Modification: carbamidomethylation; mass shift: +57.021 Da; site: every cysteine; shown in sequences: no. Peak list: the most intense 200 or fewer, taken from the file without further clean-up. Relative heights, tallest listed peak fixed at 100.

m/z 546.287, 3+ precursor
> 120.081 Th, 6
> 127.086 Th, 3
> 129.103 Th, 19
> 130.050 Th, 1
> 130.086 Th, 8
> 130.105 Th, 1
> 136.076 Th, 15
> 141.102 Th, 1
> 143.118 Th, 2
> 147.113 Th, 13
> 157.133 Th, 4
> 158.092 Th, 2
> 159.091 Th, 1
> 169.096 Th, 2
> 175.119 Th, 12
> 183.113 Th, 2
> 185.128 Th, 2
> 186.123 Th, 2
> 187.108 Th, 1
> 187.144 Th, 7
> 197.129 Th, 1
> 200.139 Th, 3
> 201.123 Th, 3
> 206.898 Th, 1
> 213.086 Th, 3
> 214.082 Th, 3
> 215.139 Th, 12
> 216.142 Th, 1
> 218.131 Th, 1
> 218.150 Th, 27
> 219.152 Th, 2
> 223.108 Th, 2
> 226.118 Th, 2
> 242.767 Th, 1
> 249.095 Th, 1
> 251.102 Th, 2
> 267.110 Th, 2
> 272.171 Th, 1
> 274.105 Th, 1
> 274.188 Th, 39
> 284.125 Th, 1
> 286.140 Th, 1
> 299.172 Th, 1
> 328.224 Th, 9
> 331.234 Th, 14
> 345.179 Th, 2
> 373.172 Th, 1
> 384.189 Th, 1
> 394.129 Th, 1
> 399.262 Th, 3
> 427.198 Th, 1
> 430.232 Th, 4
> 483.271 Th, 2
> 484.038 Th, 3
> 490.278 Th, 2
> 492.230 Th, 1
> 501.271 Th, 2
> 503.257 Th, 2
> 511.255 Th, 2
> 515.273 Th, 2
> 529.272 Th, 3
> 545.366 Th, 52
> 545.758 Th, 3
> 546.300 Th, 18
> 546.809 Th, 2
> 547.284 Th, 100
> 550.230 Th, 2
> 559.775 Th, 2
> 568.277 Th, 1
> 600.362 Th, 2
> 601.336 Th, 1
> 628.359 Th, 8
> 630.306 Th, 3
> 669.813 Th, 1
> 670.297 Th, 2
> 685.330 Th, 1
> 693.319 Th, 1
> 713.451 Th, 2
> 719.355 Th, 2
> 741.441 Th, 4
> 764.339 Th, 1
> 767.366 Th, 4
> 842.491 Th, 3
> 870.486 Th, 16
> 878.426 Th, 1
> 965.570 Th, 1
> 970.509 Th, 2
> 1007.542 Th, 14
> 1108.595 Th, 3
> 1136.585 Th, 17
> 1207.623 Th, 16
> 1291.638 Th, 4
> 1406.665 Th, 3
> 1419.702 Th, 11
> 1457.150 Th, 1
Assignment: RTAWLLEHEAPDAK, confident, 99%
Formula: C73H113N21O22
Share of listed intensity explained: 35%
Bond coverage: 9 of 13
Protein match: Glutamate racemase (murI, A0AAW6NM97)
Protein's organism: Enterobacter cloacae
Measured neutral mass: 1635.839 Da
Fragment ions: 129.103 is y_1-H2O, 130.086 is y_1-NH3, 130.105 is y_1-H2O iso1, 141.102 is AP-CO internal, 147.113 is y_1, 159.091 is imm(W), 169.096 is AP internal, 200.139 is y_2-H2O, 201.123 is y_2-NH3, 213.086 is PD internal, 218.150 is y_2, 219.152 is y_2 iso1, 267.110 is EH internal, 284.125 is APD internal, 384.189 is y_7^2+, 430.232 is y_4, 501.271 is y_5, 515.273 is b_4, 600.362 is a_5, 628.359 is b_5, 630.306 is y_6, 713.451 is a_6, 741.441 is b_6, 767.366 is y_7, 842.491 is a_7, 870.486 is b_7, 1007.542 is b_8, 1108.595 is a_9, 1136.585 is b_9, 1207.623 is b_10, 1291.638 is y_11-NH3, 1419.702 is b_12

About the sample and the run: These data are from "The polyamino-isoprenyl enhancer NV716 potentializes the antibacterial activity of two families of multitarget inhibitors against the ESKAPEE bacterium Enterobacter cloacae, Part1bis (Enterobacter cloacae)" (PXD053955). The analysed material came from Enterobacter cloacae. Sample conditions: strain: ATCC 23355; material: cell lysate; extract: streptavidin enrichment of click-labelled proteins. Digested with trypsin. Measurements were performed with Q Exactive Plus as the instrument. Peaks come from MaxQuant's processed lists, in which most multiply charged fragments are given as 1+.